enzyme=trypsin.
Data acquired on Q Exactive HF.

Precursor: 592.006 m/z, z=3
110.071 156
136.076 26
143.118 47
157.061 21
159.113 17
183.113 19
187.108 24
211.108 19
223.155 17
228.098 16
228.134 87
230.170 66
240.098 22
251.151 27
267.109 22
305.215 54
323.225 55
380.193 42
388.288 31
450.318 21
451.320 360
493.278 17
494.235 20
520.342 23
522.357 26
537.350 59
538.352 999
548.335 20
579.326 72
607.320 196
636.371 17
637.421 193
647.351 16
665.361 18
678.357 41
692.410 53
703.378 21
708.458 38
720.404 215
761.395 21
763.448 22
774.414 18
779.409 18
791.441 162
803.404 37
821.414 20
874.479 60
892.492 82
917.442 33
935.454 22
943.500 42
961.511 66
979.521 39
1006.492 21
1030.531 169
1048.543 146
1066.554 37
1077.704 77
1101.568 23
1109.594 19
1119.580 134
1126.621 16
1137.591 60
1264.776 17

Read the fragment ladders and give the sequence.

The precursor, m/z 592.006 with charge state 3+, has neutral mass 1772.996 Da.

The y ions, taken from the C-terminus, build up from water plus a proton (19.018):
y1 451.320: +432.302 = K(+304.21)
y2 538.352: +87.032 = S
y3 637.421: +99.069 = V
y4 708.458: +71.037 = A
What is left from the last y ion to MH+: 1065.55 = an unassigned stretch

b ions read from the N-terminal end; the starting point is a proton (1.007):
b2 228.134: +227.127 = a gap that could be A + R, or L/I + N, or Q + V
b(n) 607.320: +379.186 = an unassigned stretch
b(n) 720.404: +113.084 = L/I
b(n) 791.441: +71.037 = A
b(n) 892.492: +101.051 = T
b(n) 979.521: +87.029 = S
b(n) 1066.554: +87.033 = S
b(n) 1137.591: +71.037 = A
From the last b ion to the whole peptide (MH+ - H2O): 618.40 = an unassigned stretch

So far the sequence reads <227.127><379.186>LATSSAVSK[TMTpro], with masses in place of the unread parts. I and L are not distinguished.

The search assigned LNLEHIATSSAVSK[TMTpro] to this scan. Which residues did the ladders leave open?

Gap 227.127 -> LN (227.127)
Gap 379.186 -> LEH (379.186)
Total: 1772.996 Da calculated, 1772.996 Da from the precursor.

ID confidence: 0.99
Peak assignments: immonium H (110.071); int. VS-CO (159.113); int. VS (187.108); b2-NH3 (211.108); int. HI-CO (223.155); b2 (228.134); int. HI (251.151); int. EH (267.109); intact tag (305.215); int. LEH (380.193); y1 (451.320); int. LEHI (493.278); int. NLEH (494.235); y2-H2O (520.342); y2 (538.352); a5 (579.326); b5 (607.320); y3 (637.421); a6 (692.410); b6-NH3 (703.378); y4 (708.458); b6 (720.404); a7 (763.448); b7-NH3 (774.414); b7 (791.441); b8-H2O (874.479); b8 (892.492); b9-H2O (961.511); b9 (979.521); b10-H2O (1048.543); b10 (1066.554); a11 (1109.594); b11-H2O (1119.580); b11 (1137.591)